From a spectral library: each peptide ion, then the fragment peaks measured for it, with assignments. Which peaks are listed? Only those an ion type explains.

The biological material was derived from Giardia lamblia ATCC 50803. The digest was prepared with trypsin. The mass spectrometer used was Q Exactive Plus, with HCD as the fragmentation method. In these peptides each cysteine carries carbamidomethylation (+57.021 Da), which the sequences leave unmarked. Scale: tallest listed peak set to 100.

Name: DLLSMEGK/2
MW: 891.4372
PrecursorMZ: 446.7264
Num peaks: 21
84.0449 6 imm. E-18
84.0814 11 imm. K-17
86.0970 100 imm. L/I
88.0398 3 a1
102.0554 5 imm. E
104.0533 5 imm. M
129.1024 23 y1-18
130.0865 4 y1-17
147.1128 6 y1
186.1237 3 y2-18
201.1235 87 a2
204.1343 16 y2
219.0798 3 int SM
229.1183 26 b2
261.0894 2 int ME
315.1666 6 y3-18
333.1762 7 y3
464.2180 6 y4
551.2496 23 y5
646.3232 2 y6-18
664.3329 22 y6
Confidence: almost certain

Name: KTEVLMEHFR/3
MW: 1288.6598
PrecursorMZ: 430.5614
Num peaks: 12
102.0555 40 imm. E
104.0533 54 imm. M
110.0717 40 imm. H
120.0810 100 imm. F
175.1191 68 y1
230.1292 11 y3(2+)
322.1867 17 y2
330.1656 14 int TEV
459.2477 20 y3
588.2891 24 y4
719.3301 27 y5
832.4154 22 y6
Confidence: almost certain

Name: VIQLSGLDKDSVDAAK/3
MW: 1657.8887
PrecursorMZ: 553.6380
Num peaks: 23
129.1024 37 y1-18
130.0862 16 y1-17
147.1129 27 y1
185.1649 100 a2
200.1392 7 y2-18
201.1236 28 y2-17
213.1597 32 b2
218.1503 10 y2
240.1339 7 int LSG-18
258.1447 6 int LSG
289.1873 12 y3
341.2161 7 b3
559.7883 8 y11(2+)
590.3167 7 y6
603.3035 22 y12(2+)
659.8470 27 y13(2+)
705.3409 9 y7
714.8698 18 y14-18(2+)
715.3649 45 y14-17(2+)
723.8765 22 y14(2+)
780.4190 8 y15(2+)
833.4371 6 y8
1205.6012 11 y12
Confidence: almost certain